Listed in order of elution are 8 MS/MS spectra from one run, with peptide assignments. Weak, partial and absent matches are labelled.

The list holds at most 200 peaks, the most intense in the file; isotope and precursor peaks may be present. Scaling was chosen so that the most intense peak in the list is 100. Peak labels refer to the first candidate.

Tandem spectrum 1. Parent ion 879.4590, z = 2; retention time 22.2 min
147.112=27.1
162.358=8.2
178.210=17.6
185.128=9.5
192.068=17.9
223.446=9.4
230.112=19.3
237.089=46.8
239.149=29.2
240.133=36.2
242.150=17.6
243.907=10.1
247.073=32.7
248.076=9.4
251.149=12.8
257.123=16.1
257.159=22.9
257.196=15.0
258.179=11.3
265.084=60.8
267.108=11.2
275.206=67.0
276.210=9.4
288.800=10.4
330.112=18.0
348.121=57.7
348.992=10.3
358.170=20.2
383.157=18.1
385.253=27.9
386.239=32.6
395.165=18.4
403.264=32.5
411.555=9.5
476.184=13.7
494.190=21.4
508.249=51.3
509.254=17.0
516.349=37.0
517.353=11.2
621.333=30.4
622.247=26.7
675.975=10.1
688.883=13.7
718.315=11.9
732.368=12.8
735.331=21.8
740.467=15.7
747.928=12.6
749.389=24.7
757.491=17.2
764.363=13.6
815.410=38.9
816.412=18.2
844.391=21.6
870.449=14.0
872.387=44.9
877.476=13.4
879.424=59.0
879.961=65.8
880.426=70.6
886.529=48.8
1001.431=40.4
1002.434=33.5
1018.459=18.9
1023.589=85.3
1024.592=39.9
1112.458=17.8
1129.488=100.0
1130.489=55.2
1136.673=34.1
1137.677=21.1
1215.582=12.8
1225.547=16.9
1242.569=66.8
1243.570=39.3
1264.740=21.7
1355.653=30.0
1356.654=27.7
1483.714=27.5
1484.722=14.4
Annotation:
y1: 147.112
y2: 275.206
y3: 403.264
y4: 516.349
y6: 757.491
y7: 886.529
y8: 1023.589
y9: 1136.673
y10: 1264.740
b2: 265.084
b4: 494.190
b5: 622.247
b6: 735.331
b7: 872.387
b8: 1001.431
b9: 1129.488
b10: 1242.569
b11: 1355.653
b12: 1483.714
y2-H2O: 257.196
y2-NH3: 258.179
y3-H2O: 385.253
y3-NH3: 386.239
y6-NH3: 740.467
b2-H2O: 247.073
b3-H2O: 348.121
b9-NH3: 1112.458
b10-NH3: 1225.547
a2: 237.089
a7: 844.391
precursor-H2O^2: 870.449
internal-TQ: 230.112
internal-QL: 242.150
internal-LH: 251.149
internal-QQ: 257.123
internal-QK: 257.159
internal-HE: 267.108
internal-TQQ: 358.170
internal-HEQ: 395.165
internal-QLHE: 508.249
b2-H2O iso1: 248.076
y2 iso1: 276.210
internal-QLHE iso1: 509.254
y4 iso1: 517.353
b8 iso1: 1002.434
y8 iso1: 1024.592
b9 iso1: 1130.489
y9 iso1: 1137.677
b10 iso1: 1243.570
b11 iso1: 1356.654
b12 iso1: 1484.722
Assignment: M[Dioxidation]TTQQLHEQILQKK - high, 85% or anything else - very low, 15%
PTMs: dioxidation on M1 | Elemental formula: C74H128N22O25S | Organism: Flavobacterium johnsoniae

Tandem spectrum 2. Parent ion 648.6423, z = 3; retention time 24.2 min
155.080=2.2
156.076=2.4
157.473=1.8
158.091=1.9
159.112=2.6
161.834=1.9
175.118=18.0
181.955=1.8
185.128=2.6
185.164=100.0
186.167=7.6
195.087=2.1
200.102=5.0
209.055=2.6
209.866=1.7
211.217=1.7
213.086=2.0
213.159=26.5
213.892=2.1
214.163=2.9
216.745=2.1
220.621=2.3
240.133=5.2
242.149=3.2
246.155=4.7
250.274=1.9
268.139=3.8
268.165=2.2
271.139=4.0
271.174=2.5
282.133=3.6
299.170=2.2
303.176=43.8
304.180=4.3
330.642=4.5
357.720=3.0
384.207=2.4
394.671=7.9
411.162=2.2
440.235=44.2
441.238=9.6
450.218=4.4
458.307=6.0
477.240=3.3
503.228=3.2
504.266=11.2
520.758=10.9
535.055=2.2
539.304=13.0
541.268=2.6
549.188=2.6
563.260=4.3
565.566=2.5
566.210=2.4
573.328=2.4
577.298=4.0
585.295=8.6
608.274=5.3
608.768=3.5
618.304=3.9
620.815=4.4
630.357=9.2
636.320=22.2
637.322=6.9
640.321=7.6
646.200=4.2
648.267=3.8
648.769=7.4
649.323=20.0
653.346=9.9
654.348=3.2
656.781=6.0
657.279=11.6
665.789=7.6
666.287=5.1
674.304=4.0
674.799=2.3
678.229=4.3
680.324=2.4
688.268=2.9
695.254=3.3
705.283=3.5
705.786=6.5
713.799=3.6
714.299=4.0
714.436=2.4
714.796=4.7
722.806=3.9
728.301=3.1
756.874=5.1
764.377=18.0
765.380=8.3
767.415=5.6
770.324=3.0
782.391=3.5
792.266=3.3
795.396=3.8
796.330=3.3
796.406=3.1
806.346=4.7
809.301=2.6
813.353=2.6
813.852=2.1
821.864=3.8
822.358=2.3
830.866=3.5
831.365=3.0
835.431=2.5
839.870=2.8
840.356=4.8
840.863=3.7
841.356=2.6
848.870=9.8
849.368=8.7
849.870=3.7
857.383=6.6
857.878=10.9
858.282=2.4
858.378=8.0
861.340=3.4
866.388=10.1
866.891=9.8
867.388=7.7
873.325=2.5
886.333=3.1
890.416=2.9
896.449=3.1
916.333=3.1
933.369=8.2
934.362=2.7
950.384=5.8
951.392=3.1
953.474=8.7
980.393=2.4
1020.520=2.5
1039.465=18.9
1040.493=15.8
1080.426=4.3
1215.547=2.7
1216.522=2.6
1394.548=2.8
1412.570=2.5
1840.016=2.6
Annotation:
y1: 175.118
y2: 246.155
y3: 303.176
y4: 440.235
y4^2: 220.621
y5: 539.304
y6: 653.346
y7: 806.346
y12^2: 674.304
y16^2: 830.866
y17^2: 866.388
b2: 213.159
y1-NH3: 158.091
y6-NH3: 636.320
y7-H2O^2: 394.671
y11-H2O: 1215.547
y11-NH3: 1216.522
y11-H2O^2: 608.274
y12-NH3^2: 665.789
y13-NH3^2: 722.806
y16-H2O^2: 821.864
y17-H2O^2: 857.383
y17-NH3^2: 857.878
a2: 185.164
internal-IA: 185.128
internal-HG: 195.087
internal-AGA: 200.102
internal-QL: 242.149
internal-AGAA: 271.139
a2 iso1: 186.167
b2 iso1: 214.163
y3 iso1: 304.180
y4 iso1: 441.238
y6-NH3 iso1: 637.322
y6 iso1: 654.348
y12-NH3^2 iso1: 666.287
y16-H2O^2 iso1: 822.358
y16^2 iso1: 831.365
y17-NH3^2 iso1: 858.378
y17^2 iso1: 866.891
y17^2 iso2: 867.388
Assignment: VIAGAANNQLADENVHGAR and an aluminium ion in place of three protons (+23.958 Da), position not fixed by the fragments - high, 90%
Organism: Flavobacterium johnsoniae

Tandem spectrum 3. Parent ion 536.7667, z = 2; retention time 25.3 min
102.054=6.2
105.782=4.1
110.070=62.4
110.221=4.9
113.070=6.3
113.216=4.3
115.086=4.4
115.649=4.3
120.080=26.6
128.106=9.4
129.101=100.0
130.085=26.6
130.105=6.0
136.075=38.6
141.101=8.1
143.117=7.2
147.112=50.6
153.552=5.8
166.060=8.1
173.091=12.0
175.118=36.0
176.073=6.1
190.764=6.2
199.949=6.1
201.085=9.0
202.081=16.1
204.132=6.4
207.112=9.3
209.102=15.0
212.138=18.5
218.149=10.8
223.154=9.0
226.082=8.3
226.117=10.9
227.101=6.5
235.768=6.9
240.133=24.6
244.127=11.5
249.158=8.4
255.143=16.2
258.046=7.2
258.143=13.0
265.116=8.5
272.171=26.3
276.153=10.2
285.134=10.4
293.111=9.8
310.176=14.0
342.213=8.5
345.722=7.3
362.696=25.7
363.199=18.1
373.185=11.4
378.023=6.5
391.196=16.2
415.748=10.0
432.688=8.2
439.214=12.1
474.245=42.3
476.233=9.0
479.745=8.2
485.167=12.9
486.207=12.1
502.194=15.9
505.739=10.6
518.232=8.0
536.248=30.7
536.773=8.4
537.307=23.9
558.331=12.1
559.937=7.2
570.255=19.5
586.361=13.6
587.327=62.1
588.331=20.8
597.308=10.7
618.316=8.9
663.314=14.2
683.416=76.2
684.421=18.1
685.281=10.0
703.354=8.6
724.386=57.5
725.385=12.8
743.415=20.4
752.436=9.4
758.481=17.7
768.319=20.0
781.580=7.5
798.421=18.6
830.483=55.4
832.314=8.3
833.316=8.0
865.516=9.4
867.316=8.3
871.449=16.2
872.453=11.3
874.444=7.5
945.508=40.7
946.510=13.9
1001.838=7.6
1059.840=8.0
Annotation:
y1: 175.118
y2: 272.171
y3: 474.245
y4: 587.327
y5: 724.386
y5^2: 362.696
y6: 871.449
y7^2: 479.745
b2: 202.081
b4: 486.207
y2-NH3: 255.143
imm H: 110.070
imm F: 120.080
y5^2 iso1: 363.199
y4 iso1: 588.331
y5 iso1: 725.385
y6 iso1: 872.453
Assignment: NSFHIW[Oxidation]PR - moderate, 75% or anything else - very low, 25%

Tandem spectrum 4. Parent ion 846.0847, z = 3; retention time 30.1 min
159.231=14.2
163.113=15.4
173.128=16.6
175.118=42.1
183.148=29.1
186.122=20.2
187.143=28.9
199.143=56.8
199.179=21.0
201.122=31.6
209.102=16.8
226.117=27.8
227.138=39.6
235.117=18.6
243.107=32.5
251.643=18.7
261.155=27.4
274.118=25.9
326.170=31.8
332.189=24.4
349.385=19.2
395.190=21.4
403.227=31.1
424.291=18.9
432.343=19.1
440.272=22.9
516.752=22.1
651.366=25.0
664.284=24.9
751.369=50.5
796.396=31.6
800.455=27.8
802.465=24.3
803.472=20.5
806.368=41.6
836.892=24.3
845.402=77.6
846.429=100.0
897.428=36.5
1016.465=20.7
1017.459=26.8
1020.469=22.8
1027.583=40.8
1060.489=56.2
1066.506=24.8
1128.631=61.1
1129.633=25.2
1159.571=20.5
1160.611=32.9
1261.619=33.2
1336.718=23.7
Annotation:
y2: 261.155
y3: 332.189
y4: 403.227
y7: 751.369
y10: 1066.506
b2: 227.138
b9: 897.428
b10: 1060.489
b11: 1159.571
b16^2: 836.892
a2: 199.143
internal-GGQ: 243.107
internal-PID: 326.170
Assignment: [Delta:H(2)C(2)]-VTPHHGGQGYVTPIDSIGYQAANK - very low, 30% or anything else - moderate, 70%

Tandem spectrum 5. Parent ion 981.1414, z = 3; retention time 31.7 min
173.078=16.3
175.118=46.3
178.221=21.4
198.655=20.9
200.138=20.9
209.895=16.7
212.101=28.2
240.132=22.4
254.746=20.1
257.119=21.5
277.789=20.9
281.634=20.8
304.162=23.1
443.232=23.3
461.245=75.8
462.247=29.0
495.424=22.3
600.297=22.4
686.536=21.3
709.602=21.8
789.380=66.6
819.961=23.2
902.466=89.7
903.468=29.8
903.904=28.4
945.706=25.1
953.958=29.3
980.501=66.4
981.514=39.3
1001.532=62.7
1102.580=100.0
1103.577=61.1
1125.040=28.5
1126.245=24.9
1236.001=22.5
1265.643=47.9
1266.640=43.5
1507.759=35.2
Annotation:
y1: 175.118
y4: 461.245
y7: 789.380
y8: 902.466
y9: 1001.532
y10: 1102.580
y11: 1265.643
y13: 1507.759
b2: 200.138
y4-H2O: 443.232
b3-NH3: 240.132
b20-NH3^2: 1125.040
y4 iso1: 462.247
y8 iso1: 903.468
y10 iso1: 1103.577
y11 iso1: 1266.640
Assignment: AKGM[Oxidation]DELQSLKN[Deamidated]TNQYTVLNVDQASR via the M+1 peak - low, 45% or AKGM[Oxidation]DELQSLKNTN[Deamidated]QYTVLNVDQASR via the M+1 peak - very low, 25% or AKGM[Oxidation]DELQ[Deamidated]SLKNTNQYTVLNVDQASR via the M+1 peak - very low, 10% or AKGM[Oxidation]DELQSLKNTNQ[Deamidated]YTVLNVDQASR via the M+1 peak - very low, 5% or anything else - very low, 15%
Organism: Flavobacterium johnsoniae

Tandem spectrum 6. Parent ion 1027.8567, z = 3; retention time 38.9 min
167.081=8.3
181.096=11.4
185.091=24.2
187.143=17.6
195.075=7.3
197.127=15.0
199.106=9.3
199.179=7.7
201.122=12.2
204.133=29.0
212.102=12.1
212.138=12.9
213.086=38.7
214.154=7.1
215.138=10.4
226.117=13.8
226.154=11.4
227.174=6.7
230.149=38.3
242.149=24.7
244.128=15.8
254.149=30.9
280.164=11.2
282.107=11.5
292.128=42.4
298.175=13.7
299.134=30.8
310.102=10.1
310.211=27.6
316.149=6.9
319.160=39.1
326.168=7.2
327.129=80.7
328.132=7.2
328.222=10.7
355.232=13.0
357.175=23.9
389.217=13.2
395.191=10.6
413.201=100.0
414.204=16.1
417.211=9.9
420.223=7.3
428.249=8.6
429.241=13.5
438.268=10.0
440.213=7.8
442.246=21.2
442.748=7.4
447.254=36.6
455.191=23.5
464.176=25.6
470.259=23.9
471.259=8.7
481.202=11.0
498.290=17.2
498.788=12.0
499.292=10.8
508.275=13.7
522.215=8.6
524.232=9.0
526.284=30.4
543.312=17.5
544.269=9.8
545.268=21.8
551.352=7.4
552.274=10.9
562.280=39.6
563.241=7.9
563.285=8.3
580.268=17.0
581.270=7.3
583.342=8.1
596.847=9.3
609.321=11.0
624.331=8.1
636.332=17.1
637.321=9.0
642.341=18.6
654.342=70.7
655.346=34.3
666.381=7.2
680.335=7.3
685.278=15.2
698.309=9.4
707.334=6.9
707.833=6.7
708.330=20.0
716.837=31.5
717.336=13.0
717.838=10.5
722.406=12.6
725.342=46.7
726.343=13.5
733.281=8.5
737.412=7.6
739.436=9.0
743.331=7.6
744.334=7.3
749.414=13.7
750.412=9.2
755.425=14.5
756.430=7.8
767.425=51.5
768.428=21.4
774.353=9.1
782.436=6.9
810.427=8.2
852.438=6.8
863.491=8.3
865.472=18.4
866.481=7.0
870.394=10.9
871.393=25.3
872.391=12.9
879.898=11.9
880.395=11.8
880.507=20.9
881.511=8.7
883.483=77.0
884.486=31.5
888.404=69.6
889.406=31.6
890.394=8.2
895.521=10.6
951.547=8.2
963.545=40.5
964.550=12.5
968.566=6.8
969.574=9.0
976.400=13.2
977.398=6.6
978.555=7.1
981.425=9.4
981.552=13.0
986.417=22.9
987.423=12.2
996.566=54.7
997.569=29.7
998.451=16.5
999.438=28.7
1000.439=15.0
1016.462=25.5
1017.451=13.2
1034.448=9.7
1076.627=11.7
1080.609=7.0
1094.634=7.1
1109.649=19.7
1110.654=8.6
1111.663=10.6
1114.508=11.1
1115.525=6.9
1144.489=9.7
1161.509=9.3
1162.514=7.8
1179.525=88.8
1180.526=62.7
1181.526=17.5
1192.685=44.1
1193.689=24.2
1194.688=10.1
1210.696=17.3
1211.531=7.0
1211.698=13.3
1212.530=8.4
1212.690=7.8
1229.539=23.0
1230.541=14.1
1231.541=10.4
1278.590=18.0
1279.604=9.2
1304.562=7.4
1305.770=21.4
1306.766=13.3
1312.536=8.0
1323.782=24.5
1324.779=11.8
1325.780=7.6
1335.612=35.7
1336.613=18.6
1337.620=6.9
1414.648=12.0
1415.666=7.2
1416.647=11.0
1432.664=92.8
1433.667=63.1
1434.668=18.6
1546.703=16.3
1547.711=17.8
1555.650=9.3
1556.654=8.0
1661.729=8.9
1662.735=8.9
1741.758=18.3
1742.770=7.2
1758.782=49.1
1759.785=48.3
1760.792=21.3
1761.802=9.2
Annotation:
y2: 204.133
y3: 319.160
y4: 447.254
y5: 562.280
y6: 725.342
y7: 888.404
y8: 1016.462
y9: 1179.525
y10: 1278.590
y11: 1335.612
y12: 1432.664
y12^2: 716.837
y13: 1546.703
y14: 1661.729
y15: 1758.782
y15^2: 879.898
b2: 230.149
b6: 642.341
b7: 755.425
b8: 883.483
b8^2: 442.246
b9: 996.566
b10: 1109.649
b11: 1210.696
b12: 1323.782
y4-H2O: 429.241
y5-H2O: 544.269
y6-H2O: 707.334
y7-H2O: 870.394
y8-H2O: 998.451
y8-NH3: 999.438
y9-H2O: 1161.509
y12-H2O: 1414.648
y12-NH3^2: 708.330
y15-NH3: 1741.758
b2-H2O: 212.138
b4-NH3^2: 199.106
b6-H2O: 624.331
b7-H2O: 737.412
b8-H2O: 865.472
b9-H2O: 978.555
b11-H2O: 1192.685
b11-H2O^2: 596.847
b12-H2O: 1305.770
a9: 968.566
internal-PS-H2O: 167.081
internal-PS: 185.091
internal-LT-CO: 187.143
internal-LT-H2O: 197.127
internal-IL-CO: 199.179
internal-SL: 201.122
internal-NP: 212.102
internal-PD: 213.086
internal-LQ-CO: 214.154
internal-LT: 215.138
internal-IL: 227.174
internal-LQ: 242.149
internal-DK: 244.128
internal-PGV: 254.149
internal-PSL-H2O: 280.164
internal-YQ: 292.128
internal-PSL: 298.175
internal-ILT-H2O: 310.211
internal-SLD: 316.149
internal-LPD: 326.168
internal-PDN: 327.129
internal-ILT: 328.222
internal-LQI: 355.232
internal-DLQ: 357.175
internal-PSLD: 413.201
internal-PGVY: 417.211
internal-LPDN: 440.213
internal-YQY: 455.191
internal-LDLQ: 470.259
internal-PDNPG: 481.202
internal-YDKD: 522.215
internal-PSLDL: 526.284
internal-PGVYQ: 545.268
internal-PDNPGV: 580.268
internal-PSLDLQ: 654.342
internal-PDN iso1: 328.132
internal-PSLD iso1: 414.204
b8^2 iso1: 442.748
internal-LDLQ iso1: 471.259
y5 iso1: 563.285
internal-PDNPGV iso1: 581.270
internal-PSLDLQ iso1: 655.346
y12^2 iso1: 717.336
y12^2 iso2: 717.838
y6 iso1: 726.343
b7 iso1: 756.430
b8-H2O iso1: 866.481
y15^2 iso1: 880.395
b8 iso1: 884.486
y7 iso1: 889.406
b9 iso1: 997.569
y8-NH3 iso1: 1000.439
b10 iso1: 1110.654
b10 iso2: 1111.663
y9-H2O iso1: 1162.514
y9 iso1: 1180.526
y9 iso2: 1181.526
b11-H2O iso1: 1193.689
b11-H2O iso2: 1194.688
b11 iso1: 1211.698
y10 iso1: 1279.604
b12-H2O iso1: 1306.766
b12 iso1: 1324.779
b12 iso2: 1325.780
y11 iso1: 1336.613
y11 iso2: 1337.620
y12 iso1: 1433.667
y12 iso2: 1434.668
y13 iso1: 1547.711
y14 iso1: 1662.735
y15-NH3 iso1: 1742.770
y15 iso1: 1759.785
y15 iso2: 1760.792
y15 iso3: 1761.802
Assignment: SK[Methyl]PSLDLQILTLPDNPGVYQYYDKDGK - high, 85% or anything else - very low, 15%
PTMs: methylation on K2 | Elemental formula: C140H217N33O45 | Organism: Flavobacterium johnsoniae

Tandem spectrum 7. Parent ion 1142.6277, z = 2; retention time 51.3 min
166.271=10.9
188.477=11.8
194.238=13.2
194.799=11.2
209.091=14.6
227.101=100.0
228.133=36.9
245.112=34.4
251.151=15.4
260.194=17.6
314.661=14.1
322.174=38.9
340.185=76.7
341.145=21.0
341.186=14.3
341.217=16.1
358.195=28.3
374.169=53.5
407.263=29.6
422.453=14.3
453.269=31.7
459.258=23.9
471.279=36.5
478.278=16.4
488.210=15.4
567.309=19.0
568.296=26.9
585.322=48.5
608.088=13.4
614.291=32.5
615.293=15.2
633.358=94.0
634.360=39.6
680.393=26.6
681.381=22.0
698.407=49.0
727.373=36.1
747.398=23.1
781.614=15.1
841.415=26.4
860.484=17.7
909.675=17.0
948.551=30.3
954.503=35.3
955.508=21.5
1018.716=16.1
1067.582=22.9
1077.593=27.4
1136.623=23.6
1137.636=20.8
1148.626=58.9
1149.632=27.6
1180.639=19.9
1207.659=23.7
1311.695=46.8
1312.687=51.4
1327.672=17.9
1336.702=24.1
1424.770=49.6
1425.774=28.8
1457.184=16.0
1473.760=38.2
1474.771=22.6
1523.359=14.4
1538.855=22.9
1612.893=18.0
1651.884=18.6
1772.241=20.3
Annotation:
y2: 260.194
y3: 407.263
y5: 633.358
y6: 747.398
y7: 860.484
y9: 1136.623
y10: 1207.659
y11: 1336.702
y12: 1473.760
b2: 245.112
b3: 358.195
b4: 471.279
b5: 585.322
b6: 698.407
b8: 948.551
b9: 1077.593
b10: 1148.626
b11: 1311.695
b12: 1424.770
b14: 1651.884
b2-H2O: 227.101
b3-H2O: 340.185
b4-H2O: 453.269
b5-H2O: 567.309
b5-NH3: 568.296
b6-H2O: 680.393
b6-NH3: 681.381
internal-IN: 228.133
internal-LH: 251.151
internal-NPE: 341.145
internal-LIN: 341.217
internal-PEF: 374.169
internal-NILH: 478.278
internal-NPEF: 488.210
b3-H2O iso1: 341.186
y5 iso1: 634.360
y9 iso1: 1137.636
b10 iso1: 1149.632
b11 iso1: 1312.687
b12 iso1: 1425.774
y12 iso1: 1474.771
Assignment: [Acetyl]-TTLINILHEAYLLNPEFIK - moderate, 80% or anything else - very low, 20%

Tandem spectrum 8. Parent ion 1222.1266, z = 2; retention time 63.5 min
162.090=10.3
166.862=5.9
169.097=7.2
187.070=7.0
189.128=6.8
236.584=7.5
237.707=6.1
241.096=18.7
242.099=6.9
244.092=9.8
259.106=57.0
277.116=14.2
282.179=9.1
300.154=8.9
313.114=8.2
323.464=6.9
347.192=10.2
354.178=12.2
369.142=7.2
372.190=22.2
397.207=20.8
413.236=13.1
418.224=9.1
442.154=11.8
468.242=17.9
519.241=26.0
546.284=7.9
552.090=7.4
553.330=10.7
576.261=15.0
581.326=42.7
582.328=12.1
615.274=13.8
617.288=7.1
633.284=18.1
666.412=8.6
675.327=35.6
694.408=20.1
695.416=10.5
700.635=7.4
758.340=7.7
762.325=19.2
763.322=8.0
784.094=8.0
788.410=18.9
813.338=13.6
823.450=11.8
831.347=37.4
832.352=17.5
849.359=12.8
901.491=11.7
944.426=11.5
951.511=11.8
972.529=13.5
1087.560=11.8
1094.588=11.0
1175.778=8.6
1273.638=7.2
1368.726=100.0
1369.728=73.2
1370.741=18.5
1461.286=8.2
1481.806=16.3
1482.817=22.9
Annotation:
y3: 347.192
y4: 418.224
y5: 546.284
y6: 675.327
y7: 788.410
y8: 901.491
y9: 972.529
y10: 1087.560
y13: 1368.726
y14: 1481.806
b2: 277.116
b4: 519.241
b5: 576.261
b6: 633.284
b7: 762.325
b8: 849.359
b2-H2O: 259.106
b3-H2O: 372.190
b6-H2O: 615.274
b8-H2O: 831.347
b9-H2O: 944.426
a1: 162.090
internal-PA: 169.097
internal-EG: 187.070
internal-EGG: 244.092
internal-IPA: 282.179
internal-LEG: 300.154
internal-PALD: 397.207
internal-LDAL: 413.236
internal-PALDA: 468.242
internal-PALDAL: 581.326
internal-PALDAL iso1: 582.328
b7 iso1: 763.322
b8-H2O iso1: 832.352
y13 iso1: 1369.728
y13 iso2: 1370.741
y14 iso1: 1482.817
Assignment: [Acetyl]-FSLEGGESIIPALDALIEQAAEK - high, 90%
PTMs: acetylation on the N-terminus | Elemental formula: C109H175N25O38 | Organism: Flavobacterium johnsoniae

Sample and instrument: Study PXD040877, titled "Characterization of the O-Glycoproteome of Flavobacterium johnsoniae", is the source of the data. Sample organism: Flavobacterium johnsoniae UW101. The sample: strain: UW101; material: soluble fraction; extract: SDS-PAGE gel bands, trypsin digest. Digested with trypsin. Instrument for these spectra: Orbitrap Fusion Lumos.